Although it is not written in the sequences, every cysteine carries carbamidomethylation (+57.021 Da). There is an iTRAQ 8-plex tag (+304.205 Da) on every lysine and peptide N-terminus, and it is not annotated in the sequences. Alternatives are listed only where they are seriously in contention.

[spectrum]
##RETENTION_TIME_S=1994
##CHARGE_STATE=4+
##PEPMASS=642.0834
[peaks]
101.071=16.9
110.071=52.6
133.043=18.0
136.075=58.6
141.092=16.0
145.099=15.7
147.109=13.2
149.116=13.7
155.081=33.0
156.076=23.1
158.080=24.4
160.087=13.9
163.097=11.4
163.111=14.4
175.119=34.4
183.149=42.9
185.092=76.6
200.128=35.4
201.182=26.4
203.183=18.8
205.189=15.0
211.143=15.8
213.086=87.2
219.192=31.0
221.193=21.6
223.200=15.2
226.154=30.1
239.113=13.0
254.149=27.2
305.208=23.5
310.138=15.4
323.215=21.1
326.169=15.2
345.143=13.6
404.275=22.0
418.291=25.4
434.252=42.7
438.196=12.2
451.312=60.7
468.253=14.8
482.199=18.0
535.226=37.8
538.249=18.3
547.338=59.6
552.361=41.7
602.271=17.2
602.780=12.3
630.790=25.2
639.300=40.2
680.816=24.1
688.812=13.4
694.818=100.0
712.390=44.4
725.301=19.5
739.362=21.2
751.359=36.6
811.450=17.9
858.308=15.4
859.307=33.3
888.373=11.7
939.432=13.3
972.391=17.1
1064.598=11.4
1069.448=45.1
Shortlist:
1. VQHDMCQGQLPGVVCTK, very strong
Modified residues: only the fixed ones | Molecular formula: C94[13C]14H181N31[15N]2O32S3 | Calculated mass: 2564.3123 Da | Precursor mass error: -3.0 ppm | Intensity explained: 30% | Protein's organism: Penaeus vannamei | Neutral mass: 2564.304 Da | Order taken from the database: Q2-C6, P11-V13
Fragment annotation: y1 (451.312) | y2 (552.361) | y3 (712.390) | y4 (811.450) | y7 (1064.598) | b1 (404.275) | b6(2+) (538.249) | b7(2+) (602.271) | b8(2+) (630.790) | b9(2+) (694.818) | b10(2+) (751.359) | int. PGV (254.149) | imm(Q) (101.071) | imm(H) (110.071) | imm(C(cam)) (133.043) | cleaved tag (305.208)

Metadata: The sample originates from Penaeus vannamei. The sample: material: hepatopancreas; treatment: white spot syndrome virus infection; time: 12 h post infection. The protein sample was treated with trypsin for digestion. Spectra were acquired on Q Exactive HF.